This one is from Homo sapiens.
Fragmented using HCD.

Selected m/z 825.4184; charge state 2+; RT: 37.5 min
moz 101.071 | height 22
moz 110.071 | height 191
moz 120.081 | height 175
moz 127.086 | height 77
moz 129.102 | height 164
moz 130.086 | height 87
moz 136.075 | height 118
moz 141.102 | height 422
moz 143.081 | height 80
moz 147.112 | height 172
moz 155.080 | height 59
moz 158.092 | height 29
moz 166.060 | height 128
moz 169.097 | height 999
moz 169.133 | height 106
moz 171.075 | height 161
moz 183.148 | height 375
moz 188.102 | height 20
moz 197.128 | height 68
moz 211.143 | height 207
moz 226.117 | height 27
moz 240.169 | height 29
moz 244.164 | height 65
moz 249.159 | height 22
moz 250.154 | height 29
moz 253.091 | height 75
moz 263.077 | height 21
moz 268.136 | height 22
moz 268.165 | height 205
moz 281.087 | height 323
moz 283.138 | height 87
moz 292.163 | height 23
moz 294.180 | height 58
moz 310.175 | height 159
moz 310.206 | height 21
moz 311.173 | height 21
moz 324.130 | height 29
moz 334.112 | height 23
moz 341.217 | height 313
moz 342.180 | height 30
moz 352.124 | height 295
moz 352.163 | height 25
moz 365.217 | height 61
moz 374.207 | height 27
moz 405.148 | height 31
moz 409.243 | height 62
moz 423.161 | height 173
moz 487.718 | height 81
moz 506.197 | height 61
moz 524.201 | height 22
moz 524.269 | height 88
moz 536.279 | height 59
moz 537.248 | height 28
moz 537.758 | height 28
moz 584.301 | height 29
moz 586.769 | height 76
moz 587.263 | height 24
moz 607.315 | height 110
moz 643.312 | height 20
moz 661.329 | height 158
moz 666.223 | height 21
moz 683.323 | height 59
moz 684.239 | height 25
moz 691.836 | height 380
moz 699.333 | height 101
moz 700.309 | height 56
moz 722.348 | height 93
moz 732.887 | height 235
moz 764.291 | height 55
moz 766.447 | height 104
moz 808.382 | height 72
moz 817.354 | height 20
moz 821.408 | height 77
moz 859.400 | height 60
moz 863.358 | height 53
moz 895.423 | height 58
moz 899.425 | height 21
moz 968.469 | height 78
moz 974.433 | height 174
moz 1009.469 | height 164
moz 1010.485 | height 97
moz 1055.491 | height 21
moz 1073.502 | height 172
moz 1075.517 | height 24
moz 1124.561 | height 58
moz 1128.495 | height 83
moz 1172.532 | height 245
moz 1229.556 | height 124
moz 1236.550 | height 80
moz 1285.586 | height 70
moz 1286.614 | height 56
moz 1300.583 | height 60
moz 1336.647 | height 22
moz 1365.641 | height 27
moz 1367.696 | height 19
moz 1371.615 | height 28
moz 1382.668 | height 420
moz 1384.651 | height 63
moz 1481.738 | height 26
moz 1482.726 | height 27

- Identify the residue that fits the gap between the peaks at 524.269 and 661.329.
  Difference 137.060, in line with histidine (H) (residue mass 137.059).

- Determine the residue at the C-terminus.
  K = lysine.

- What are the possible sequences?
  APVPLYNSFHDVYK (0.99)

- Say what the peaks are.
  169.097 is b2, 141.102 is a2, 1382.668 is y11, 691.836 is y11^2, 183.148 is PL-CO internal, 1172.532 is y9, 211.143 is PL internal, 268.165 is b3, 110.071 is H immonium, 120.081 is F immonium, 147.112 is y1, 1009.469 is y8, 129.102 is y1-H2O, 310.175 is y2, 661.329 is y5, 136.075 is Y immonium, 169.133 is PV-CO internal, 722.348 is PLYNSF internal, 524.269 is y4, 130.086 is y1-NH3, 586.769 is y9^2, 253.091 is HD internal, 197.128 is PV internal, 409.243 is y3, 365.217 is b4, 683.323 is y11-NH3^2, 895.423 is y7, 294.180 is PVP internal, 240.169 is a3, 250.154 is b3-H2O, 1365.641 is y11-NH3, 374.207 is PLY internal, 1481.738 is y12, 352.163 is HDV internal, 292.163 is y2-H2O, 643.312 is y10^2

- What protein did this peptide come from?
  Kynureninase (KYNU, Q16719), residues 436 to 449.